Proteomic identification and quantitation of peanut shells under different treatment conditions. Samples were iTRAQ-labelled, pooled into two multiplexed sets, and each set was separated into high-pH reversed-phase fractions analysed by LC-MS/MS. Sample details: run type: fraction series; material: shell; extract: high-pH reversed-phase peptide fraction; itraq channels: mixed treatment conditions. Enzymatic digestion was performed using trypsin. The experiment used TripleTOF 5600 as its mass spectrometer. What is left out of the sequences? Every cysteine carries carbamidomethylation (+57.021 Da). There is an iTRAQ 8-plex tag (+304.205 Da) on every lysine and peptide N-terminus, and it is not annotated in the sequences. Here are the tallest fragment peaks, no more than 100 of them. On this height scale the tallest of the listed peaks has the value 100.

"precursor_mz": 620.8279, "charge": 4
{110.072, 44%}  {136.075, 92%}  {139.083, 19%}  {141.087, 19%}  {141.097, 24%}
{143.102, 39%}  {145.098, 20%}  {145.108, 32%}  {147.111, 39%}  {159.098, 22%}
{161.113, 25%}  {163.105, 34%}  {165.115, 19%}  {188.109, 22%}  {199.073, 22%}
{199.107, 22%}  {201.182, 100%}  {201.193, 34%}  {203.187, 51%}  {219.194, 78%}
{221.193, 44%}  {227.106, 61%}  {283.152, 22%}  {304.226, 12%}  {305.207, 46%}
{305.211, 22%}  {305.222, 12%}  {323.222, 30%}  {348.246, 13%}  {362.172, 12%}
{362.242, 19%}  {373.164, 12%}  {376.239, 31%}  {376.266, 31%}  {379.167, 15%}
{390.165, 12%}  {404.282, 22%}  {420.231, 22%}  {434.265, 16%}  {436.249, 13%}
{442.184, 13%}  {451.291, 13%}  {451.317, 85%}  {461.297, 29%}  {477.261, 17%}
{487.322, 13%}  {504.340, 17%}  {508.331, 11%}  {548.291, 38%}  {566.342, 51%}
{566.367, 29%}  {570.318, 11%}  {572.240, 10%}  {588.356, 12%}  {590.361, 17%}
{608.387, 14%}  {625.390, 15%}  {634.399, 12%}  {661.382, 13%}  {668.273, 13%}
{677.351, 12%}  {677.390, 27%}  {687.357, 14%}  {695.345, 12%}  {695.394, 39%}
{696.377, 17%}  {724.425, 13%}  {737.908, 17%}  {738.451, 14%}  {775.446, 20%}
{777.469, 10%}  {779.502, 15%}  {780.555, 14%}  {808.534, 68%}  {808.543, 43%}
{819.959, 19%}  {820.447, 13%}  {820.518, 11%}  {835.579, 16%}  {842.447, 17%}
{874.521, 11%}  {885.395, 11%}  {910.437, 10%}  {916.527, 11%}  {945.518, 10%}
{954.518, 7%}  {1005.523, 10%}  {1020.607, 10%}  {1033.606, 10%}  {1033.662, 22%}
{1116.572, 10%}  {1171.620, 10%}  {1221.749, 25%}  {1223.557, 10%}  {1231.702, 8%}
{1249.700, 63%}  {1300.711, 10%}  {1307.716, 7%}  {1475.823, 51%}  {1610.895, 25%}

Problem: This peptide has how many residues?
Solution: Residues: 13.

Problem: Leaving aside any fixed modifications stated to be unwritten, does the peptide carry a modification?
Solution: No modifications to list.

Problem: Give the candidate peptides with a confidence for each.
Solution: AKPQSEPEYFEDK (99%)

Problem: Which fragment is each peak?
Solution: 136.08 -> Imm-Y, 305.21 -> cleaved tag, 390.17 -> int(PEY), 451.32 -> y1, 508.33 -> b4-H2O²⁺, 566.34 -> y2, 677.39 -> y3-H2O, 695.39 -> y3, 780.56 -> a2, 808.54 -> b2, 819.96 -> b9²⁺, 842.45 -> y4, 1005.52 -> y5, 1033.66 -> b4, 1116.57 -> y6-H2O, 1231.70 -> b6-H2O, 1475.82 -> b8

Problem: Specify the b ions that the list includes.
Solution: b2, b4, b8 and b9.

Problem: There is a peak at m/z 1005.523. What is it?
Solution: Peak at m/z 1005.523, assigned y5: the last 5 residues (YFEDK), charge 1+.

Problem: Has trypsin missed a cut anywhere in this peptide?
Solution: None.